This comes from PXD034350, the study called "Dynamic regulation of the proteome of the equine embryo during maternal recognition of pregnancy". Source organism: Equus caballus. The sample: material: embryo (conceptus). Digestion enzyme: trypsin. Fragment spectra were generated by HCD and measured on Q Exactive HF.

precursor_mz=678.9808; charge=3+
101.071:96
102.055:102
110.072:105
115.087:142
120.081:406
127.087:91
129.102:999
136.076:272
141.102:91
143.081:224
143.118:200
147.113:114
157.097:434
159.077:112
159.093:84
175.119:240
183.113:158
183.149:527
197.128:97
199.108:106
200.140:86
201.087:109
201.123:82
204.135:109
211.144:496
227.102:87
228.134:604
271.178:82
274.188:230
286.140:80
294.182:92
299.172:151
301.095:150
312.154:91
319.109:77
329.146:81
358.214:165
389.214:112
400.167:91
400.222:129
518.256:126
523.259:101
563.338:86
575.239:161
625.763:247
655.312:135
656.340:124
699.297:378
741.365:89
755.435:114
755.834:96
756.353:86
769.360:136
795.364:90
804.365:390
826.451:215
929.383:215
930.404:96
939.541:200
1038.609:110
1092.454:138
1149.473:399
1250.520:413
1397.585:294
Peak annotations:
274.19 → y2+ +RV
389.21 → y3+ +D
518.26 → y4+ +E
655.31 → y5+ +H
769.36 → y6+ +N
929.38 → y7+ +C[+57.0215]
1092.45 → y8+ +Y
1149.47 → y9+ +G
575.24 → y9++
1250.52 → y10+ +T
625.76 → y10++
1397.59 → y11+ +F
699.30 → y11++
755.83 → y12++ +L
804.37 → y13++ +P
157.10 → b2+ +GV
228.13 → b3+ +A
299.17 → b4+ +A
795.36 → y13-H2O++
129.10 → a2+
200.14 → a3+
271.18 → a4+
115.09 → int AA-CO
143.08 → int AA
159.08 → int TG
183.15 → int PL-CO
199.11 → int EP-CO
201.09 → int AE
211.14 → int PL
227.10 → int EP
358.21 → int PLF
102.06 → imm E
110.07 → imm H
120.08 → imm F
136.08 → imm Y
Proposed peptide: GVAAEPLFTGYC[+57.0215]NHEDRV
Reliability: very strong
Modified residues: carbamidomethylation on C12; Chemical formula: C88H131N25O29S; Precursor mass error: -2.9 ppm; Intensity explained: 72%; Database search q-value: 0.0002; From protein: Beta-hexosaminidase (HEXB, F6VE62); Observed mass: 2033.921 Da; Order not fixed by the main ion series: G1-V2, R17-V18